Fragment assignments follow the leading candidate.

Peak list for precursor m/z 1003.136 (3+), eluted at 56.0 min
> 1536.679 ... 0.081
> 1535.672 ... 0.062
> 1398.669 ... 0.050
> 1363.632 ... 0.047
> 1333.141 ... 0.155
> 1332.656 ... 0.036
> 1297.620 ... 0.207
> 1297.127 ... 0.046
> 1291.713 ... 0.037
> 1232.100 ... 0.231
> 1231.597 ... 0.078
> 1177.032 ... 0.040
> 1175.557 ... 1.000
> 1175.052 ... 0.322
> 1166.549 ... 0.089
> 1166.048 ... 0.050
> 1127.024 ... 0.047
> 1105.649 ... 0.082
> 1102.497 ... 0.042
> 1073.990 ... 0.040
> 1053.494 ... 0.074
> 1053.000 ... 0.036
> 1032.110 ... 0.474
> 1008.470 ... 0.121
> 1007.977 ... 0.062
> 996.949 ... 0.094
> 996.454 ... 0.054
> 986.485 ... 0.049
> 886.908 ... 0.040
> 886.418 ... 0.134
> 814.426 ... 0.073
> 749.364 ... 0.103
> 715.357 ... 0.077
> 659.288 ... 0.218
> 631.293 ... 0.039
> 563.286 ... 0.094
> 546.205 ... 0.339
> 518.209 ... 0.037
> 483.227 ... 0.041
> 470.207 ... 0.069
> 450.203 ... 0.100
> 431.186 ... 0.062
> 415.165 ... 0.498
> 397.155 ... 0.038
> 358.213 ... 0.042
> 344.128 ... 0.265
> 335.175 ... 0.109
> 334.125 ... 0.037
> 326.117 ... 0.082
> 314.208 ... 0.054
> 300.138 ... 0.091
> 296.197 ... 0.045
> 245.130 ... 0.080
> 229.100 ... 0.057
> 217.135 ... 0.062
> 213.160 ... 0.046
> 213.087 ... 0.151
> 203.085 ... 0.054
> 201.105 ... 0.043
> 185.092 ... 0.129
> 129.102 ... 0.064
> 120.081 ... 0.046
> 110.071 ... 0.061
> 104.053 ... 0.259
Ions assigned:
m/z 335.175: y3
m/z 450.203: y4
m/z 563.286: y5
m/z 749.364: y6
m/z 886.418: y7
m/z 1363.632: y10
m/z 1535.672: y12
m/z 996.454: y16^2+
m/z 1053.000: y17^2+
m/z 1175.052: y19^2+
m/z 1231.597: y20^2+
m/z 1297.127: y21^2+
m/z 213.087: b2
m/z 344.128: b3
m/z 415.165: b4
m/z 546.205: b5
m/z 659.288: b6
m/z 129.102: y1-H2O
m/z 1166.048: y19-H2O^2+
m/z 1166.549: y19-NH3^2+
m/z 326.117: b3-H2O
m/z 397.155: b4-H2O
m/z 185.092: a2
m/z 518.209: a5
m/z 631.293: a6
m/z 201.105: int. PM-CO
m/z 203.085: int. MA
m/z 217.135: int. PF-CO
m/z 229.100: int. PM
m/z 245.130: int. PF
m/z 300.138: int. PMA
m/z 334.125: int. MAM
m/z 358.213: int. LPF
m/z 715.357: int. PFIGYH
m/z 104.053: imm(M)
m/z 110.071: imm(H)
m/z 120.081: imm(F)
m/z 996.949: y16^2+ M+1
m/z 1053.494: y17^2+ M+1
m/z 1536.679: y12 M+1
Matches:
- DPMAMLPFIGYHVGDYWQHWLDMGK 99%
Mods: none | Molecular formula: C141H195N33O35S3 | Matched intensity: 58% | Source protein: Phosphoenolpyruvate carboxykinase [GTP] (pckG, B2URF0) | Position in protein: 466-490 | Protein's organism: Akkermansia muciniphila | Observed mass: 3006.386 Da | Stretches of unproven order: D1-P2, P7-F8, G10-V13, G14-D15, Y16-Q18, M23-K25

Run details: Species of origin: Akkermansia muciniphila ATCC BAA-835. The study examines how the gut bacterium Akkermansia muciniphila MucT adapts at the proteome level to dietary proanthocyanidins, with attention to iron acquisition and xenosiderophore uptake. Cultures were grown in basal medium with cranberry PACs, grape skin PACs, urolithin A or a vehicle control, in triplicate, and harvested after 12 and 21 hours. Recorded for this sample: strain: MucT (ATCC BAA-835); material: cells; medium: basal medium; treatment: vehicle control; time: 21 h. Enzyme used for proteolysis: trypsin. Note that the data were acquired on Orbitrap Exploris 480 with HCD fragmentation.